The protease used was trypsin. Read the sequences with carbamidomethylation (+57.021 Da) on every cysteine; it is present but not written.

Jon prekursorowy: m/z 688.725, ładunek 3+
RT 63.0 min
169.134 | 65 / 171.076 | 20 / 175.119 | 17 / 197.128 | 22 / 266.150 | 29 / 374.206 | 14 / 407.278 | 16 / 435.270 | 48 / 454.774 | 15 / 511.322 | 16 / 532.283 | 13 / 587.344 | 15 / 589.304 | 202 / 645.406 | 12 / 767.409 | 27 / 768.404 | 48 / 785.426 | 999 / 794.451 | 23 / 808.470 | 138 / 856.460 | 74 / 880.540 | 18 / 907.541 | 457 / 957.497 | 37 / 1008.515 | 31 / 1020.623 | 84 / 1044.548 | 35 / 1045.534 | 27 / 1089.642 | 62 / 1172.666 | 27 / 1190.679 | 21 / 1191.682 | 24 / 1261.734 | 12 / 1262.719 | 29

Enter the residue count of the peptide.
Its length is 19 residues.

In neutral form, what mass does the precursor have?
2063.153 Da, which is the difference m/z − 1.00728 multiplied by 3.

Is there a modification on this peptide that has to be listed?
No, nothing to report.

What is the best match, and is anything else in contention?
IALHPLYVLSTAPVGTQQR - very strong

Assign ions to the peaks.
- y7, 785.43
- b8, 907.54
- y5, 589.30
- b7, 808.47
- b9, 1020.62
- y8, 856.46
- int PV-CO, 169.13
- b10-H2O, 1089.64
- b4, 435.27
- y7-NH3, 768.40
- y10, 1044.55
- y7-H2O, 767.41
- int PV, 197.13
- y1, 175.12
- a4, 407.28
- int PLY, 374.21
- y4, 532.28
- b6, 645.41
- b12-H2O, 1261.73